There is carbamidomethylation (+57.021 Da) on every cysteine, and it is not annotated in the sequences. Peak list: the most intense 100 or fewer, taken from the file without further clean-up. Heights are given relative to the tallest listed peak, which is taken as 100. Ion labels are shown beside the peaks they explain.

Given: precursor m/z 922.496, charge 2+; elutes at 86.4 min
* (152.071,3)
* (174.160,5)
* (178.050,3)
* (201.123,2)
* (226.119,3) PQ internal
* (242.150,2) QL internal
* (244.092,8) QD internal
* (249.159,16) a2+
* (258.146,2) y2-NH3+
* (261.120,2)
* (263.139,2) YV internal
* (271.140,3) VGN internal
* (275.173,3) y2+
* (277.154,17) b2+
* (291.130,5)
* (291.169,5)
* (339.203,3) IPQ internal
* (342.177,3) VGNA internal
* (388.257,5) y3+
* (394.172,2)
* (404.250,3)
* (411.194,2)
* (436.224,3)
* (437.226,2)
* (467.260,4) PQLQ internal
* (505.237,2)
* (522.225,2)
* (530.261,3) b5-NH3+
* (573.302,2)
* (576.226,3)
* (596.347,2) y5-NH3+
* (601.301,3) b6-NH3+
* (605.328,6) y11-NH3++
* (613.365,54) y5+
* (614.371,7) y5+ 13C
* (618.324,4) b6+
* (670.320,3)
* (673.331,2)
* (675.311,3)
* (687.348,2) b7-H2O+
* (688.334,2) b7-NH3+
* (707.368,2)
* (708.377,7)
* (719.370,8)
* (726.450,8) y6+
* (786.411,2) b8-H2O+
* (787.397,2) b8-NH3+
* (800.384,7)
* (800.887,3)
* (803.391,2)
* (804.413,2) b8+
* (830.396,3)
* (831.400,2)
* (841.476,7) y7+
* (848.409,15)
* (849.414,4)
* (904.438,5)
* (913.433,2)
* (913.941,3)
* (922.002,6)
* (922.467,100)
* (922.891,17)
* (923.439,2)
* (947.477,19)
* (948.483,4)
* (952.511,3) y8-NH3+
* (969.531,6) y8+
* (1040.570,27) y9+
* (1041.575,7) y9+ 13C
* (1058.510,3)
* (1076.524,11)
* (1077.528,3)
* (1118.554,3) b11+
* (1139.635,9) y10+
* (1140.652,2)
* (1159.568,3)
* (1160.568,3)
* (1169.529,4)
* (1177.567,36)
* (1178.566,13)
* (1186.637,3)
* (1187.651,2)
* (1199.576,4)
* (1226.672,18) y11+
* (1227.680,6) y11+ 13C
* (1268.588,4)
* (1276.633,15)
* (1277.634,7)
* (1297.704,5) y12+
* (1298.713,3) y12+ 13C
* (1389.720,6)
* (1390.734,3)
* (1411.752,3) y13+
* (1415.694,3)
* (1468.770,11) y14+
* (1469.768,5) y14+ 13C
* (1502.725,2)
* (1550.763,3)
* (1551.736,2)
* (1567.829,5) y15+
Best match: IYVGNASVAQDIPQLQK
Match confidence: 99%
Mods: none
Calculated monoisotopic mass: 1842.9840 Da
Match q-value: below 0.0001
Measured neutral mass: 1842.977 Da
Residues the ladder does not order: I1-Y2, P13-Q14, Q16-K17

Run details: The sample derives from Cricetulus griseus. The sample: strain: CHO-K1 (monoclonal antibody producing); material: cells; medium: SFM-II; treatment: temperature shift to 31 °C. The digest was prepared with trypsin. The mass spectrometer used was Orbitrap Eclipse, with HCD as the fragmentation method.